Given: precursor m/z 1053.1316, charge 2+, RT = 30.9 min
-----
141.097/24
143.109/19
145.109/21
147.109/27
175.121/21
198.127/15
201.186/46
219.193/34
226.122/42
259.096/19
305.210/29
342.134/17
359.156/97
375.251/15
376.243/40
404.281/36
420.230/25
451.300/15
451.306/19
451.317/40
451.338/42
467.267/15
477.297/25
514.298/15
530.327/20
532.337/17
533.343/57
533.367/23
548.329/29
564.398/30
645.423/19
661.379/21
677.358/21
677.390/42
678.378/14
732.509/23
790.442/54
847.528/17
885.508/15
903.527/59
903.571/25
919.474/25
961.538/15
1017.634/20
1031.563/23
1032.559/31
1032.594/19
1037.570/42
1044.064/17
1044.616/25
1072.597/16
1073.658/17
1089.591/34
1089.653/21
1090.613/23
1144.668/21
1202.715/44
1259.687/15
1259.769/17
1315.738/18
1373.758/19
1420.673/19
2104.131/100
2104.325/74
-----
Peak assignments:
1202.715	y9
677.390	b4
451.317	y1
376.243	b1
564.398	y2
305.210	intact tag
548.329	b3
1044.616	parent-NH3^2+
477.297	b2
1144.668	b9
530.327	b3-H2O
1032.594	y7
1373.758	b11
1073.658	b8
1072.597	y8-NH3
Suggested sequence: [+304.2054]-ATAELLLGADNPAIK[+304.2054] (98%)
Modifications: an iTRAQ 8-plex tag on the N-terminus and an iTRAQ 8-plex tag on K15 | Chemical formula: C80[13C]14H161N23[15N]2O28 | Explained intensity: 23% | Bonds covered: 10 of 14

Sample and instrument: The analysed material came from Arachis hypogaea. Conditions of this sample: run type: fraction series; material: shell; extract: high-pH reversed-phase peptide fraction; itraq channels: mixed treatment conditions. The digesting enzyme was trypsin. Spectra from TripleTOF 5600.